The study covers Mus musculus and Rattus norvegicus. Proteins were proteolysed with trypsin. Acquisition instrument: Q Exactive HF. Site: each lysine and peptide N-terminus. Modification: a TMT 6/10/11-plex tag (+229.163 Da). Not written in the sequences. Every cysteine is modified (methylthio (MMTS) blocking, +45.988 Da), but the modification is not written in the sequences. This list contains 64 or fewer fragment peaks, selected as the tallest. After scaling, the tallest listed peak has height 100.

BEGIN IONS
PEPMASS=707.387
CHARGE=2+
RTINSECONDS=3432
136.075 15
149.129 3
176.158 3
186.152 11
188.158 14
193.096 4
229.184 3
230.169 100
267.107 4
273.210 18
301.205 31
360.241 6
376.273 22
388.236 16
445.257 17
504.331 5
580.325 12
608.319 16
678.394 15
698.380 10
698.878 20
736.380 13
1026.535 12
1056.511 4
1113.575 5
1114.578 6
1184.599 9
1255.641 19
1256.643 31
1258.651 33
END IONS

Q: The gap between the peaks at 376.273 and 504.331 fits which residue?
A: gap=128.058; residue=glutamine (Q); residue mass=128.059

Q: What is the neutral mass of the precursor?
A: 1412.759 Da, found by subtracting 1.00728 from the m/z and multiplying the difference by 2.

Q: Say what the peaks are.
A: 376.27 y1 +K, 504.33 y2 +Q, 678.39 y4 +SS, 1026.54 y7 +GYQ, 1113.58 y8 +S, 301.21 b1 +A, 388.24 b2 +S, 445.26 b3 +G, 608.32 b4 +Y, 736.38 b5 +Q, 273.21 a1, 360.24 a2, 580.33 a4, 698.38 parent-H2O^2, 698.88 parent-NH3^2, 136.08 imm. Y, 230.17 intact tag, 1114.58 y8+i

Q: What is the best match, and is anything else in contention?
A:
1. ASGYQSSQK, almost certain

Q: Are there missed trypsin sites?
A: Zero missed sites.

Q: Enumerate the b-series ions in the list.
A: b1, b2, b3, b4 and b5.

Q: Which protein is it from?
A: Hepatoma-derived growth factor (Hdgf, P51859, Mus musculus), residues 97 to 105 (not unique: other genes encoding it, 1).